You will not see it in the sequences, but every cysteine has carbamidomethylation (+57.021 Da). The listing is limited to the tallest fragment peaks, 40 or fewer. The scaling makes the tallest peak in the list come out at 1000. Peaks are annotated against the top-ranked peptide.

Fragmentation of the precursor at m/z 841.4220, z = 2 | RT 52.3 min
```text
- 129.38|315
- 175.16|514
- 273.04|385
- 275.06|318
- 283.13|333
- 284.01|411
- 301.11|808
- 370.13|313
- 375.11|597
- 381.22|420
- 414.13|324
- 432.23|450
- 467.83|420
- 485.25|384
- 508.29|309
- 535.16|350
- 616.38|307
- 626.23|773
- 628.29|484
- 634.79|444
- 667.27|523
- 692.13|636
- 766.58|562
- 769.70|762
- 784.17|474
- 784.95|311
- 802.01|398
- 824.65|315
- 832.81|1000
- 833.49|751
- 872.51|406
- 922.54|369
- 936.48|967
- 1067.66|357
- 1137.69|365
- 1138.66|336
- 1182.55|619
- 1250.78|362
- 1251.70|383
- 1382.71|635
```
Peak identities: 381.22 = y3; 667.27 = y6; 766.58 = y7; 1137.69 = y10; 1250.78 = y11; 626.23 = y11^2+; 301.11 = b2; 432.23 = b3; 283.13 = b2-18; 284.01 = b2-17; 414.13 = b3-18; 1182.55 = b10-18; 273.04 = a2; 832.81 = parent-18^2+
Best match: NWMLENKVGQTSFK [confident]
Mods: none; Calculated monoisotopic mass: 1680.8294 Da; Matched intensity: 38%; Backbone bonds with an ion: 6 of 13; Protein: Ketol-acid reductoisomerase (NADP(+)) (ilvC, A9VZF3); Species: Methylorubrum extorquens

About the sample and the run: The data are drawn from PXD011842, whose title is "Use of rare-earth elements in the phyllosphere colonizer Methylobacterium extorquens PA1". Organism of origin: Methylorubrum extorquens PA1. Experimental condition: strain: PA1; material: bacterial cells. Digestion: trypsin. Instrument = Orbitrap Fusion; fragmentation = HCD. MS2 resolution: low (0.5 m/z tolerance).